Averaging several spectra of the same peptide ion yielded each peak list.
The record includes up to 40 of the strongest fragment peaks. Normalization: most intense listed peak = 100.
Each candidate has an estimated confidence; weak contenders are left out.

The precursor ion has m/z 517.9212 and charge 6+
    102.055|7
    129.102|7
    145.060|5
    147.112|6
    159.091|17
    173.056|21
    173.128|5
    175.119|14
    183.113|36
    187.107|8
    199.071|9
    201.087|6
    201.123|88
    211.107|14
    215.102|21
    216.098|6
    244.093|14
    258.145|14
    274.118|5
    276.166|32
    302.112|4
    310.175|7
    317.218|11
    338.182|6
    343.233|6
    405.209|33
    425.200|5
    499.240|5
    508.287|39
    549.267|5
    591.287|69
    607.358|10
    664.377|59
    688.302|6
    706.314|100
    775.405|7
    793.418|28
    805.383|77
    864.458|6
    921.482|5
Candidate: Q(-17.03)VEVC(+57.02)ANIGTVRDVEGAERN(+0.98)GAEGVGLYR
Confidence: favoured
Next best: Q(-17.03)VEVC(+57.02)AN(+0.98)IGTVRDVEGAERNGAEGVGLYR, outside chance
The peaks do not settle the modification site.
Source protein: Phosphoenolpyruvate-protein phosphotransferase (ptsI, P08839); Residues: 268-296
Peak assignments (top candidate):
* 102.055 = immonium E
* 175.119 = y1+
* 183.113 = a2+
* 211.107 = b2+
* 244.093 = internal-N(+0.98)GA
* 258.145 = internal-GTV
* 338.182 = y2+
* 508.287 = y4+
* 607.358 = y5+
* 664.377 = y6+
* 775.405 = y7-H2O+
* 793.418 = y7+
* 864.458 = y8+
* 921.482 = y9+

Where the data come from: Derived from Escherichia coli. Method used for fragmentation: HCD.